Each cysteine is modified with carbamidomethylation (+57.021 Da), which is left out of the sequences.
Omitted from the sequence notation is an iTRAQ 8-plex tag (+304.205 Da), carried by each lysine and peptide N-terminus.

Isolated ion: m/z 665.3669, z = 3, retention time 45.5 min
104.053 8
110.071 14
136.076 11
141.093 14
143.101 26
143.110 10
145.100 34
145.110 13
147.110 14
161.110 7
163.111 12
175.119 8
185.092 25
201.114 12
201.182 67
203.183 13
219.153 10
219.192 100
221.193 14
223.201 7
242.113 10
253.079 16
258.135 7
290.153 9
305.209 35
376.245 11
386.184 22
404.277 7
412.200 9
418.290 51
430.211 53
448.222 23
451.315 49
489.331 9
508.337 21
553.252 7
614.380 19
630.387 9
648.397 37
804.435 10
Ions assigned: y1 +K = 451.315 | y2 +Y = 614.380 | b1 +A = 376.245 | b2 +I = 489.331 | immonium M = 104.053 | immonium Y = 136.076
Top candidate: AIMGSMSVGEIYK
Match probability: 90%
Theoretical neutral mass: 1993.0838 Da
Precursor error: -2.5 ppm
Matched intensity: 13%
Bond coverage: 4 of 12
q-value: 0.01
Protein match: Flotillin-1 (C7M84_011035, A0A3R7PLU5)
Taxon: Penaeus vannamei

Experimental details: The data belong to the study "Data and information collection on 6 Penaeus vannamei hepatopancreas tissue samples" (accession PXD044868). Organism: Penaeus vannamei. Sample conditions: material: hepatopancreas; treatment: white spot syndrome virus infection; time: 12 h post infection. The peptides come from proteins digested with trypsin. Analysis was carried out on Q Exactive HF.